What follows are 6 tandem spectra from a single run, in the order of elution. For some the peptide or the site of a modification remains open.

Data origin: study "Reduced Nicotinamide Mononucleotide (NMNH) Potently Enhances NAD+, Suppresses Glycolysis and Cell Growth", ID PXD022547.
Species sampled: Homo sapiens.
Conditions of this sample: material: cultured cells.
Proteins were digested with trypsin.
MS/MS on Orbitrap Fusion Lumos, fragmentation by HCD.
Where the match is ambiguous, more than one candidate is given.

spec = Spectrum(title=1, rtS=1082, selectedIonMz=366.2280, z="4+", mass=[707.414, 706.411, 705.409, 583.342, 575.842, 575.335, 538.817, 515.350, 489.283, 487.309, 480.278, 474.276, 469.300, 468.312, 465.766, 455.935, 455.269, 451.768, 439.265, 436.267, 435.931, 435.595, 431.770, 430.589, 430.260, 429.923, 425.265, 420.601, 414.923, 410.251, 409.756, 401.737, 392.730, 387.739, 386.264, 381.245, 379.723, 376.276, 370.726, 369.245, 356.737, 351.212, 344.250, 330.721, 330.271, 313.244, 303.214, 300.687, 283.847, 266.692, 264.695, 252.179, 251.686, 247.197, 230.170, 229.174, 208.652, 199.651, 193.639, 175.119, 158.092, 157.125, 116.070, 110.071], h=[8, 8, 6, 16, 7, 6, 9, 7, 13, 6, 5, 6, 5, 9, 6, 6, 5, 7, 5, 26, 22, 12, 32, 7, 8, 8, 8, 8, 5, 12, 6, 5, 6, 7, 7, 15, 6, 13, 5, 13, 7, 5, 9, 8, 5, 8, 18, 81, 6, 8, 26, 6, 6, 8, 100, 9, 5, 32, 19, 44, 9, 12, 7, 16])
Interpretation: [+229.1629]-RVN[+0.9840]TTQK[+229.1629]R, 0.99
Calculated mass: 1460.8829 Da; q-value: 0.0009; Species: Homo sapiens; Precursor neutral mass: 1460.883 Da
Annotated peaks: y1-NH3 = 158.09 | y1 = 175.12 | b1(2+) = 193.64 | intact tag = 230.17 | y2(2+) = 266.69 | b3(2+) = 300.69 | y3(2+) = 330.72 | b4(2+) = 351.21 | y4(2+) = 381.25 | b5-H2O(2+) = 392.73 | b5(2+) = 401.74 | y5(2+) = 431.77 | b6(2+) = 465.77 | b2-NH3 = 468.31 | y6-H2O(2+) = 480.28 | y6(2+) = 489.28 | y2-NH3 = 515.35 | y7(2+) = 538.82 | b3-NH3 = 583.34

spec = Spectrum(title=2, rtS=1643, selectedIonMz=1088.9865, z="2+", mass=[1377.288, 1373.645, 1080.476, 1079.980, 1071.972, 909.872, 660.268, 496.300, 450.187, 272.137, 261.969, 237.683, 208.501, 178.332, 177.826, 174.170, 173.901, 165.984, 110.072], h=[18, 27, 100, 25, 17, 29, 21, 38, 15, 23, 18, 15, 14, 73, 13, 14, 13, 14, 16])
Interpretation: RDQMEGSPNSSESFEHIAR, 0.90
Calculated mass: 2175.9603 Da; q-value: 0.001; Species: Homo sapiens; Precursor neutral mass: 2175.958 Da
Annotated peaks: immonium H = 110.07 | b2 = 272.14 | y4 = 496.30 | b16(2+) = 909.87 | prec-H2O(2+) = 1079.98 | prec-NH3(2+) = 1080.48 | y12 = 1373.65

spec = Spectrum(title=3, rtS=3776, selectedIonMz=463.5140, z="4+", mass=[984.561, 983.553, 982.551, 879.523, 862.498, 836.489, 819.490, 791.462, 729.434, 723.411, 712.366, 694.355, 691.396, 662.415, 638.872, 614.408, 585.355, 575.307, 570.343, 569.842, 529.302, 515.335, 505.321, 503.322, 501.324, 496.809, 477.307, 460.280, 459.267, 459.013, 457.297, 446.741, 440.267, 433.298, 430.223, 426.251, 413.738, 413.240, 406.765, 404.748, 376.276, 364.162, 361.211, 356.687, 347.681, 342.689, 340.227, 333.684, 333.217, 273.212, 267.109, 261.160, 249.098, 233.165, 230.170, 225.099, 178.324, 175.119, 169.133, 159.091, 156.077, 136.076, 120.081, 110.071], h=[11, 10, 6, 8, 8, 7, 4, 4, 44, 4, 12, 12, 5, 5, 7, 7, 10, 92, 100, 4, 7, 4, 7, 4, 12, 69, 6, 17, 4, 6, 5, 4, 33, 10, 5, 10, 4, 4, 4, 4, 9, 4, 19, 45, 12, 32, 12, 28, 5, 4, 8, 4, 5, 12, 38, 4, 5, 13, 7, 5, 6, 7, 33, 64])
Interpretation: [+229.1629]-MVN[+0.9840]HFIAEFK[+229.1629]R, 0.99
Calculated mass: 1850.0279 Da; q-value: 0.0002; Species: Homo sapiens; Precursor neutral mass: 1850.027 Da
Annotated peaks: immonium H = 110.07 | immonium F = 120.08 | y1 = 175.12 | intact tag = 230.17 | internal FI-CO = 233.17 | internal FI = 261.16 | a1 = 333.22 | y3(2+) = 340.23 | b4-H2O(2+) = 347.68 | b4(2+) = 356.69 | b1 = 361.21 | y4(2+) = 404.75 | y8(3+) = 426.25 | b5(2+) = 430.22 | y5(2+) = 440.27 | prec-H2O(4+) = 459.01 | prec-H2O(4+) M+1 = 459.27 | b2 = 460.28 | y6(2+) = 496.81 | y7(2+) = 570.34 | b3 = 575.31 | y8(2+) = 638.87 | y3-NH3 = 662.42 | b4-H2O = 694.36 | b4 = 712.37 | y4-NH3 = 791.46 | y5-NH3 = 862.50 | y5 = 879.52

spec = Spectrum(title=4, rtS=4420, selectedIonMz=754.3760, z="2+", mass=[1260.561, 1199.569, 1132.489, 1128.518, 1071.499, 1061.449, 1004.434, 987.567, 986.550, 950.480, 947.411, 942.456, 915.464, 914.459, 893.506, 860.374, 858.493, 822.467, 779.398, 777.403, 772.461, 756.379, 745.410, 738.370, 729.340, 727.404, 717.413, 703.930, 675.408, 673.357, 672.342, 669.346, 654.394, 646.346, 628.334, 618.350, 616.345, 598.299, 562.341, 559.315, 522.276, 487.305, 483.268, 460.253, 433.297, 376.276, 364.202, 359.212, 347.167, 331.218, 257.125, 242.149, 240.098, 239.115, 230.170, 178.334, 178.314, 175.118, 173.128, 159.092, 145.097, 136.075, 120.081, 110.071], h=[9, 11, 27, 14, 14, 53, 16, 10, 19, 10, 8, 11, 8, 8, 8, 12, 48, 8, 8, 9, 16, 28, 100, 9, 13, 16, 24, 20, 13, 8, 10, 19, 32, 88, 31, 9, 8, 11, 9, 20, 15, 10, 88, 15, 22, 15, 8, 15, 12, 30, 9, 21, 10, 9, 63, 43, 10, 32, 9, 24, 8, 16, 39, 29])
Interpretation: not identified
Precursor neutral mass: 1506.737 Da

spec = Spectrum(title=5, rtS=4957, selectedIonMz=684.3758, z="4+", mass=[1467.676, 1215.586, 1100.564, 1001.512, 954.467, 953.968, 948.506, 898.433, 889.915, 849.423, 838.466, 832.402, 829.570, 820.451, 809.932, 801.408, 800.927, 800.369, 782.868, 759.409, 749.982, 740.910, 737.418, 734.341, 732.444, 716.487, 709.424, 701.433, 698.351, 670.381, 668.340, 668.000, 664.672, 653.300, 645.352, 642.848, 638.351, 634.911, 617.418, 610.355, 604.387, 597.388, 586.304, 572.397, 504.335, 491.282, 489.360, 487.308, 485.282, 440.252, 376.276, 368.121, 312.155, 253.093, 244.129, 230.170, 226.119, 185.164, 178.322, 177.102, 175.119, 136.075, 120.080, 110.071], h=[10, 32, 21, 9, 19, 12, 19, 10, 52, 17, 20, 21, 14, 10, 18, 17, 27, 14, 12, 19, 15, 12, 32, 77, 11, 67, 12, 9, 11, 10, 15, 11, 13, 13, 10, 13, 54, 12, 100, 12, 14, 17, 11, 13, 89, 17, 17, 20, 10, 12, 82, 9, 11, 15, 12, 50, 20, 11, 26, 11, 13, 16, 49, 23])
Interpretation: [+229.1629]-SHAALHILGC[+57.0215]LDT[-18.0106]LAAM[+15.9949]QDLK[+229.1629], 0.35
Precursor neutral mass: 2733.474 Da
Annotated peaks: immonium H = 110.07 | intact tag = 230.17 | y1 = 376.28 | y2 = 489.36 | y3 = 604.39 | b10(2+) = 645.35 | b5 = 709.42 | y4 = 732.44 | b12(2+) = 759.41 | b13(2+) = 800.93

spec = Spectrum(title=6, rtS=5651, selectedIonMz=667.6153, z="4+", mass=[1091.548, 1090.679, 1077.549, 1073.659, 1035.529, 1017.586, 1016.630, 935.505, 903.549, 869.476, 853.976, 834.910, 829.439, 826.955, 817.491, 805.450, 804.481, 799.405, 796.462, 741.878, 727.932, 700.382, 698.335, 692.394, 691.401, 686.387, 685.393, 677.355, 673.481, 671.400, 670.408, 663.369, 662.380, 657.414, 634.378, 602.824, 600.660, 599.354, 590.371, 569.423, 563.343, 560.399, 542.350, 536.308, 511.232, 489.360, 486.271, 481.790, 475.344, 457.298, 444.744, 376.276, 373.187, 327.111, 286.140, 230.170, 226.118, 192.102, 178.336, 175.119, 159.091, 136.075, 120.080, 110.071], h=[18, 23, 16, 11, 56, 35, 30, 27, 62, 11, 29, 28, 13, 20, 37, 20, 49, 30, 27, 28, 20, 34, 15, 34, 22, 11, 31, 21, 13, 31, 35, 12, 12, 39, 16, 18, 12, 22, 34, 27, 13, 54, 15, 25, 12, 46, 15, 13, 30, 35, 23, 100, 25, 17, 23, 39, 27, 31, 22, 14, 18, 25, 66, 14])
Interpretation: [+229.1629]-QLAQFC[+57.0215]NITTC[+57.0215]LAVGGLDVK[+229.1629] isolated at M+1, 0.90
Calculated mass: 2665.4337 Da; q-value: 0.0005; Species: Homo sapiens; Precursor neutral mass: 2666.432 Da (M+1 peak)
Annotated peaks: immonium F = 120.08 | intact tag = 230.17 | y1 = 376.28 | y2 = 475.34 | b3 = 542.35 | y3 = 590.37 | b4 = 670.41 | b7 = 1091.55